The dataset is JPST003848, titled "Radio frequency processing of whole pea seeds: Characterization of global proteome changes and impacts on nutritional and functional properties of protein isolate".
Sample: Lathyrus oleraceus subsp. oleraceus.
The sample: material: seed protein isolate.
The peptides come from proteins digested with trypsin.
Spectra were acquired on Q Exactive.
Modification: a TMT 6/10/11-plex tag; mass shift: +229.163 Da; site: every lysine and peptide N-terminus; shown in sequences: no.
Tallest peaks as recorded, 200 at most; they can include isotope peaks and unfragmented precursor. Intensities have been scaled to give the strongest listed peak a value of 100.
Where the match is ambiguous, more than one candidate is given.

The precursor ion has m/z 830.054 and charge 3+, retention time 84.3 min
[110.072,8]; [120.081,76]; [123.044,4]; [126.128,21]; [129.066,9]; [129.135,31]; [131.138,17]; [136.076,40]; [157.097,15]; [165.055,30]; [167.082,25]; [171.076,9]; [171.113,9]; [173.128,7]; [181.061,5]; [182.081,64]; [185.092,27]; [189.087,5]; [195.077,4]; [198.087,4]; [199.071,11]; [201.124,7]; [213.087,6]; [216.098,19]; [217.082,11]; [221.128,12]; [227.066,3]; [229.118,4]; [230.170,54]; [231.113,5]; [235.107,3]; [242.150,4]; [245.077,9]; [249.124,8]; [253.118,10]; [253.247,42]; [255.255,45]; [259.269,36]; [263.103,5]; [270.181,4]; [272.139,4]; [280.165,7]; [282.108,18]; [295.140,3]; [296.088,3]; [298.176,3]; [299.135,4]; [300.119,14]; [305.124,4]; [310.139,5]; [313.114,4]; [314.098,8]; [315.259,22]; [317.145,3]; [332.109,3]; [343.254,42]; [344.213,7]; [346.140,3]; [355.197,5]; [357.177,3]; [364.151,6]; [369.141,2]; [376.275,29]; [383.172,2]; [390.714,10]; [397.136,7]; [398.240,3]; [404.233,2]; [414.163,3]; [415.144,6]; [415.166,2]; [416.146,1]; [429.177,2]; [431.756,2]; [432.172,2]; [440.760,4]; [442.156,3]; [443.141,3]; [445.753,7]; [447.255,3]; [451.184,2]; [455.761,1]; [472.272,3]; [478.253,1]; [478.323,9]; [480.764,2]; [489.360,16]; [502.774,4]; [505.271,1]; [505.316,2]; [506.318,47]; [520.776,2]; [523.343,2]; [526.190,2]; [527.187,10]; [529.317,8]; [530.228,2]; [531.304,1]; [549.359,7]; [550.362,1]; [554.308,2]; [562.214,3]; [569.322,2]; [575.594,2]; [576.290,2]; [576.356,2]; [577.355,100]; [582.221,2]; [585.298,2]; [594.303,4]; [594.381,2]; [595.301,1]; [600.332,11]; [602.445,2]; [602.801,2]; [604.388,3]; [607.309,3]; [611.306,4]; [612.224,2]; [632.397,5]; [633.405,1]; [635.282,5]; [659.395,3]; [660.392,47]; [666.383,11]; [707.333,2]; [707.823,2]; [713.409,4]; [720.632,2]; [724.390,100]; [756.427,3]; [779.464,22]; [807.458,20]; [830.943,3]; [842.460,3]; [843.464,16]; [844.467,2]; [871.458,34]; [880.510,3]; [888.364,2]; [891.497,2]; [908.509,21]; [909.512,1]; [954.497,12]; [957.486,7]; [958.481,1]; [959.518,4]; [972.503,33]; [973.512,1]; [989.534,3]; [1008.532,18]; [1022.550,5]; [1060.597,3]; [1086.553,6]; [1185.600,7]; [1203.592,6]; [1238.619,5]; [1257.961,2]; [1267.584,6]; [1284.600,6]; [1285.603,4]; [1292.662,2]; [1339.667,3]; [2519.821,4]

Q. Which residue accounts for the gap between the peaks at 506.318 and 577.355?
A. The two peaks differ by 71.037; this matches alanine (A), residue mass 71.037.

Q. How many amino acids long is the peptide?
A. Number of residues: 20.

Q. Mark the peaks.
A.
  182.08 y(1)
  253.12 y(2)
  310.14 y(3)
  607.31 y(6)
  343.25 b(1)
  506.32 b(2)
  577.36 b(3)
  724.39 b(4)
  871.46 b(5)
  972.50 b(6)
  1086.55 b(7)
  235.11 y(2)-H2O
  660.39 b(4)-CH4SO
  807.46 b(5)-CH4SO
  908.51 b(6)-CH4SO
  954.50 b(6)-H2O
  1022.55 b(7)-CH4SO
  1238.62 b(9)-CH4SO
  315.26 a(1)
  478.32 a(2)
  549.36 a(3)
  843.46 a(5)
  129.07 internal-GA
  157.10 internal-PS-CO
  167.08 internal-PS-H2O
  171.08 internal-ST-H2O
  171.11 internal-IG
  173.13 internal-SI-CO
  185.09 internal-PS
  189.09 internal-ST
  198.09 internal-TN-H2O
  199.07 internal-TD-H2O
  201.12 internal-SI
  213.09 internal-DP
  216.10 internal-TN
  217.08 internal-TD
  221.13 internal-FT-CO
  227.07 internal-DE-H2O
  231.11 internal-FT-H2O
  242.15 internal-IGA
  245.08 internal-DE
  249.12 internal-FT
  263.10 internal-FD
  280.17 internal-PSI-H2O
  282.11 internal-DPS-H2O
  298.18 internal-PSI
  299.14 internal-TNT-H2O
  300.12 internal-DPS
  314.10 internal-DES-H2O
  317.15 internal-TNT
  332.11 internal-DES
  346.14 internal-TFD-H2O
  355.20 internal-PSIG
  364.15 internal-TFD
  432.17 internal-TNTD
  451.18 internal-STFD
  120.08 F immonium
  136.08 Y immonium
  230.17 whole tag
  126.13 tag reporter
  129.14 tag reporter
  131.14 tag reporter
  550.36 a(3) isotope
  844.47 a(5) isotope
  909.51 b(6)-CH4SO isotope
  973.51 b(6) isotope

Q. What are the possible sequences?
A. IYAM(ox)FTNTDESTFDPSIGAY
Match confidence: almost certain, 99%
Other candidates: n/a